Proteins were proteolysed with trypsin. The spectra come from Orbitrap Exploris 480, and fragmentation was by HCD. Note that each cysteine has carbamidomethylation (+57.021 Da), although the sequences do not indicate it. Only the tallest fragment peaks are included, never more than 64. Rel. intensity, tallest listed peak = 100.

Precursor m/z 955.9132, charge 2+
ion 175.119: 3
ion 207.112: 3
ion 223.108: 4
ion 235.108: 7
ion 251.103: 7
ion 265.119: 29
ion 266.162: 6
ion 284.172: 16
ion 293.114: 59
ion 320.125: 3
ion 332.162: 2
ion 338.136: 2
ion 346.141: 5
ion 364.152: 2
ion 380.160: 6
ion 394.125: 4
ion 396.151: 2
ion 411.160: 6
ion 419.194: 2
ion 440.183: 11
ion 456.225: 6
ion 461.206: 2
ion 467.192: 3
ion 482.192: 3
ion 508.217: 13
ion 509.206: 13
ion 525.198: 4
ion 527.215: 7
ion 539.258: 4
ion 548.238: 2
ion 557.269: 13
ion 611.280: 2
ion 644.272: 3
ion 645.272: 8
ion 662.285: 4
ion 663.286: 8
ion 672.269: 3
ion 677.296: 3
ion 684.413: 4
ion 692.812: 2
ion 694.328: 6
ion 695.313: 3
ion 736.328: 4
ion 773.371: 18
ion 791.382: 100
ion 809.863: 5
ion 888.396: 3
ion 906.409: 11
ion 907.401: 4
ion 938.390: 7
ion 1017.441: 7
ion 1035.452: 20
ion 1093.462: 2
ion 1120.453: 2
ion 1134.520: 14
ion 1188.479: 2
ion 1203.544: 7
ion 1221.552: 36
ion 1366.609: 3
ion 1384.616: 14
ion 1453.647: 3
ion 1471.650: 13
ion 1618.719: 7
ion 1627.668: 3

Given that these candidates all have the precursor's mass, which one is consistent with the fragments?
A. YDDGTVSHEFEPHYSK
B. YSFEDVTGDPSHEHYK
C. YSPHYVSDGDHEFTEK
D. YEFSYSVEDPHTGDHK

D - YEFSYSVEDPHTGDHK.

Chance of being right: 99%
Peak annotations: {"207.112": "internal FS-CO", "223.108": "internal SY-CO", "235.108": "internal FS", "251.103": "internal SY", "265.119": "a2", "266.162": "y2-H2O", "284.172": "y2", "293.114": "b2", "320.125": "internal SYS-H2O", "338.136": "internal SYS", "346.141": "internal EFS-H2O", "364.152": "internal EFS", "440.183": "b3", "456.225": "y4", "508.217": "internal PHTGD", "509.206": "b4-H2O", "527.215": "b4", "539.258": "y5-H2O", "557.269": "y5", "611.280": "y11^2+", "645.272": "internal PHTGDH", "672.269": "b5-H2O", "677.296": "y6-NH3", "692.812": "y12^2+", "694.328": "y6", "736.328": "y13^2+", "773.371": "y7-H2O", "791.382": "y7", "809.863": "y14^2+", "888.396": "y8-H2O", "906.409": "y8", "1017.441": "y9-H2O", "1035.452": "y9", "1120.453": "b9", "1134.520": "y10", "1203.544": "y11-H2O", "1221.552": "y11", "1366.609": "y12-H2O", "1384.616": "y12", "1453.647": "y13-H2O", "1471.650": "y13", "1618.719": "y14", "1627.668": "b14"}